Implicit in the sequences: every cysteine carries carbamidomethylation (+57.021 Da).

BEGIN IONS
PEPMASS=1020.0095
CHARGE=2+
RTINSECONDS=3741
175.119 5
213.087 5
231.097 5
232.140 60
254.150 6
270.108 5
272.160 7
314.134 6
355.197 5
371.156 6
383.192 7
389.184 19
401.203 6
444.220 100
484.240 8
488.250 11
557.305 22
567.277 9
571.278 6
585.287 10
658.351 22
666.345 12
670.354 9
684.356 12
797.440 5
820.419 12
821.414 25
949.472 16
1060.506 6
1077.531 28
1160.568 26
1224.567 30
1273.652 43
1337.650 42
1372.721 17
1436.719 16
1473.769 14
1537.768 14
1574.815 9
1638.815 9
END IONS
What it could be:
1) LGTETTVLM(+15.99)QQYTLPDGR - 99%
Modified residues: oxidation on M9; Calculated monoisotopic mass: 2038.0041 Da; Precursor error: +0.2 ppm; Cleavages seen: 14 of 17; Source protein: Actin-related protein 2 (EHI_111050, C4M5I6); Taxon: Entamoeba histolytica
Ions assigned: y1 at 175.119; PD internal at 213.087; TE internal at 231.097; y2 at 232.140; b3-H2O at 254.150; PDG internal at 270.108; b3 at 272.160; b4-H2O at 383.192; LM(+15.99)Q internal at 389.184; b4 at 401.203; y4 at 444.220; b5-H2O at 484.240; VLM(+15.99)Q internal at 488.250; y5 at 557.305; b6-H2O at 585.287; y6 at 658.351; b7-H2O at 684.356; b8-H2O at 797.440; y7 at 821.414; y8 at 949.472; y9-NH3 at 1060.506; y9 at 1077.531; y10-CH4SO at 1160.568; y10 at 1224.567; y11-CH4SO at 1273.652; y11 at 1337.650; y12-CH4SO at 1372.721; y12 at 1436.719; y13-CH4SO at 1473.769; y13 at 1537.768; y14-CH4SO at 1574.815; y14 at 1638.815

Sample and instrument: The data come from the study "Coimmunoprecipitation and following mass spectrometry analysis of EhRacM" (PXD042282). Derived from Entamoeba histolytica HM-1:IMSS. Sample conditions: strain: HM-1:IMSS; material: trophozoites; genotype: empty vector (pEhEx-HA mock); treatment: DSP crosslinking; medium: BIS medium; extract: anti-HA co-immunoprecipitation eluate. Digested with trypsin. Acquired on Orbitrap Fusion Lumos.